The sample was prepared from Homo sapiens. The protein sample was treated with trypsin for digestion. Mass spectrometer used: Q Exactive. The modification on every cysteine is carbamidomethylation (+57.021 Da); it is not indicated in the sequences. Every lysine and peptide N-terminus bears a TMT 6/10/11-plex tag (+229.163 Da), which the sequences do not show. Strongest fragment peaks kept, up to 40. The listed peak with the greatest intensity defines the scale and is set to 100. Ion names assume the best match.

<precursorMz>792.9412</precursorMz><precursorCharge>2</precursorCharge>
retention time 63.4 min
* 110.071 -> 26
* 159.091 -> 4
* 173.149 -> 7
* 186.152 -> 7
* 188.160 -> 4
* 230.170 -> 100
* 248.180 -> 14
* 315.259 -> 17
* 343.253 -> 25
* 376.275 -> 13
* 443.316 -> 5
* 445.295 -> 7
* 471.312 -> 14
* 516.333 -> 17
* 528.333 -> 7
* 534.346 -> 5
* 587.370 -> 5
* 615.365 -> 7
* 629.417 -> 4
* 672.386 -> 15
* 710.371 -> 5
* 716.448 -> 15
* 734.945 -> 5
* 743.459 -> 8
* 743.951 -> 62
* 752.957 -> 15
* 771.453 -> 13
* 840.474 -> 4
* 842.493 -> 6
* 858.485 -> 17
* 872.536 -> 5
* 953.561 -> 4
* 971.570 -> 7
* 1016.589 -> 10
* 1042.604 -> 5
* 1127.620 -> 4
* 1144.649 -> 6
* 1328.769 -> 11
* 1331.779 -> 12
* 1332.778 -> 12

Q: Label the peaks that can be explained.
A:
376.275,y1 +K
343.253,b1 +L
471.312,b2 +Q
528.333,b3 +G
615.365,b4 +S
672.386,b5 +G
771.453,b6 +V
858.485,b7 +S
971.570,b8 +L
1042.604,b9 +A
445.295,y2-H3PO4
516.333,y3-H3PO4
629.417,y4-H3PO4
710.371,y4-NH3
716.448,y5-H3PO4
872.536,y7-H3PO4
1016.589,y9-H3PO4
1144.649,y10-H3PO4
840.474,b7-H2O
953.561,b8-H2O
315.259,a1
443.316,a2
587.370,a4
743.459,a6
743.951,parent-H3PO4(2+)
230.170,intact tag

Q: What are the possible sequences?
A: LQGSGVSLAS(ph)K, 0.99

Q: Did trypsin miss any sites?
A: Zero.